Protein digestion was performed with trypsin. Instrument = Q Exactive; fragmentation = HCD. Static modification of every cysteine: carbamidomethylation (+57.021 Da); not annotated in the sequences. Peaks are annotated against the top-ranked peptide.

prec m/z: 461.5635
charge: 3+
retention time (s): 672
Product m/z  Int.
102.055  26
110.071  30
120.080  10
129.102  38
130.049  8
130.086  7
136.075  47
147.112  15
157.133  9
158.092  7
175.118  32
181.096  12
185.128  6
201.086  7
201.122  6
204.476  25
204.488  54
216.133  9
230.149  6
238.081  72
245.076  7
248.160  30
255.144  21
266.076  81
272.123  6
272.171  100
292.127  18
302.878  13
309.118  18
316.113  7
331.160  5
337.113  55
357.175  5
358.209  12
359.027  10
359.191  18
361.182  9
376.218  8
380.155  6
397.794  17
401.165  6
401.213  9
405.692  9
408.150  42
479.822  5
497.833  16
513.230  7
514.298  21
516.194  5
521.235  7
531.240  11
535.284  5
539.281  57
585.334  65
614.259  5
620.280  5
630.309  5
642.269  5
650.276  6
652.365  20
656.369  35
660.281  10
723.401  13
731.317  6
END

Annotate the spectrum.
  147.112 y1
  248.160 y2
  376.218 y3
  539.281 y4
  652.365 y5
  723.401 y6
  216.133 b2
  331.160 b3
  531.240 b5
  660.281 b6
  731.317 b7
  129.102 y1-H2O
  130.086 y1-NH3
  230.149 y2-H2O
  358.209 y3-H2O
  359.191 y3-NH3
  513.230 b5-H2O
  642.269 b6-H2O
  272.123 internal AEA
  316.113 internal DEA
  401.165 internal EAEA
  102.055 immonium E
  136.075 immonium Y

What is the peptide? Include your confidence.
SKDEAEALYQTK
Conf.: 99%
Other candidates: none close

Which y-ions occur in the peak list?
y1, y2, y3, y4, y5 and y6.

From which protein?
Keratin, type II cytoskeletal 1b (Krt77, Q6IFZ6), residues 352 to 363.